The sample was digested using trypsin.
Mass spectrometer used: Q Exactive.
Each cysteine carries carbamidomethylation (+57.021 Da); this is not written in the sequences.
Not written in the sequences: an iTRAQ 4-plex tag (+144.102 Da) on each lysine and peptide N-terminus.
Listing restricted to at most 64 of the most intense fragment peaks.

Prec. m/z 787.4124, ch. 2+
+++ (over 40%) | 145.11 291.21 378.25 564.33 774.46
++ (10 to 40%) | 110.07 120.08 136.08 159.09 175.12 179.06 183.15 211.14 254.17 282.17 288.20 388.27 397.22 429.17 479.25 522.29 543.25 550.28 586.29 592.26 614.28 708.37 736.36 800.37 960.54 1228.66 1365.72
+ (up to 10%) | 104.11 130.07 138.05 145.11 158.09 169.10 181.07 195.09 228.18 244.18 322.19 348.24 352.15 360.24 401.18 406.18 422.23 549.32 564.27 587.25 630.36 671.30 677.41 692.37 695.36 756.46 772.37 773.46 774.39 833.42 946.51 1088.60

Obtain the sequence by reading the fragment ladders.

The precursor m/z of 787.4124 at charge 2+ translates to a neutral mass of 1572.810 Da.

The y-ion series, read from the C-terminus, with a start of 19.018 (water plus a proton):
y1 291.21: +272.19 = K(+144.10)
y2 378.25: +87.04 = S
y3 564.33: +186.08 = W
y4 677.41: +113.08 = L/I
y5 774.46: +97.05 = P
y6 960.54: +186.08 = W
y? 1088.60: +128.06 = possibly Q, or A + G (order not shown)
What is left from the last y ion to MH+: 485.22 = a stretch that the mass alone does not identify

b series, reading in from the N-terminus, initial value a proton (1.007):
b1 282.17: +281.16 = H with the terminal +144.10
b? 543.25: +261.08 = possibly C(+57.02) + T, or M(+15.99) + N (order not shown)
b? 614.28: +71.03 = A
b? 800.37: +186.09 = W

Between the cleavages of b 282.17 and y 1088.60, by the precursor mass: 204.05 = possibly G + M(+15.99) (order not shown)
Between the cleavages of b 543.25 and y 1088.60, by the precursor mass: 57.03 = G

From these steps alone: H(204.05 Da)GAWPLWSK. Leu and Ile weigh the same, so both are written L.

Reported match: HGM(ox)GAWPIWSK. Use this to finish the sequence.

The gap of 204.05 is GM(ox), calculated 204.057.
Calculated mass 1572.811 Da; observed 1572.810 Da.

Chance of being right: 0.99
Peaks accounted for:
  110.07 imm. H
  145.11 tag ion
  159.09 imm. W
  183.15 internal PI-28
  211.14 internal PI
  254.17 a(1)
  282.17 b(1)
  291.21 y(1)
  360.24 y(2)-18
  378.25 y(2)
  397.22 internal WPI
  422.23 b(3)-64
  479.25 b(4)-64
  543.25 b(4)
  550.28 b(5)-64
  564.33 y(3)
  586.29 a(5)
  614.28 b(5)
  677.41 y(4)
  736.36 b(6)-64
  756.46 y(5)-18
  772.37 a(6)
  774.46 y(5)
  800.37 b(6)
  833.42 b(7)-64
  946.51 b(8)-64
  960.54 y(6)
  1088.60 y(8)
  1228.66 y(10)-64